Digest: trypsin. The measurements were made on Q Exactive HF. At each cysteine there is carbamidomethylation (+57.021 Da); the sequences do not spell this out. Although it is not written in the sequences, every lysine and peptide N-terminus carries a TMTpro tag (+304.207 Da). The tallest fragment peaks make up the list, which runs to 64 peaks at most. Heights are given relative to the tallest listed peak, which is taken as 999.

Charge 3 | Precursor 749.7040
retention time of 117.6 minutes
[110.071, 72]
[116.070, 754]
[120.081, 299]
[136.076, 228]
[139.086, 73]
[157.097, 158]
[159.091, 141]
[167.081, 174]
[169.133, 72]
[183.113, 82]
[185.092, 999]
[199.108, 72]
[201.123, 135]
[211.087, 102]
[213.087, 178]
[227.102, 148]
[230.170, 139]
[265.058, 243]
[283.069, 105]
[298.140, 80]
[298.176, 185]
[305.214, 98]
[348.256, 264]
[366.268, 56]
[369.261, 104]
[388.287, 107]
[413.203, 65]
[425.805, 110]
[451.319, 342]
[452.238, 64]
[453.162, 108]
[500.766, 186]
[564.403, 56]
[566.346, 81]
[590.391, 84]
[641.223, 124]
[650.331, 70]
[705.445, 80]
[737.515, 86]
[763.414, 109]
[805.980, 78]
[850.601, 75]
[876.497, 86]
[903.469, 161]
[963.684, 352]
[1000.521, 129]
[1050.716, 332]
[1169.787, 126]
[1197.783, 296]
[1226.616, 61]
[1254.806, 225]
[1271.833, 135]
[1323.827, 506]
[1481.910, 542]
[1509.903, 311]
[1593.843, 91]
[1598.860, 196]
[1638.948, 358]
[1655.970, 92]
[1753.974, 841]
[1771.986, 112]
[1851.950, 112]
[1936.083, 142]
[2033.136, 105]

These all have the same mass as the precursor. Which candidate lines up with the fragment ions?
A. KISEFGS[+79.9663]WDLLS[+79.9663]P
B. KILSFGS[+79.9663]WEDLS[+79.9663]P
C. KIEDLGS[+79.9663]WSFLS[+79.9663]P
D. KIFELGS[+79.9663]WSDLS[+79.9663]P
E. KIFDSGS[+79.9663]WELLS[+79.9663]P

KILSFGS[+79.9663]WEDLS[+79.9663]P, listed as B.

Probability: 0.99
Explained peaks: 116.070 -> y1 | 283.069 -> y2 | 737.515 -> b1 | 369.261 -> b1^2+ | 850.601 -> b2 | 425.805 -> b2^2+ | 963.684 -> b3 | 1050.716 -> b4 | 1197.783 -> b5 | 1254.806 -> b6 | 1851.950 -> b10 | 185.092 -> y2-98 | 265.058 -> y2-18 | 298.176 -> y3-98 | 413.203 -> y4-98 | 590.391 -> b5-18^2+ | 1323.827 -> b7-98 | 1509.903 -> b8-98 | 1638.948 -> b9-98 | 1753.974 -> b10-98 | 1169.787 -> a5 | 183.113 -> internal LS-18 | 201.123 -> internal LS | 120.081 -> immonium F | 159.091 -> immonium W | 305.214 -> cleaved tag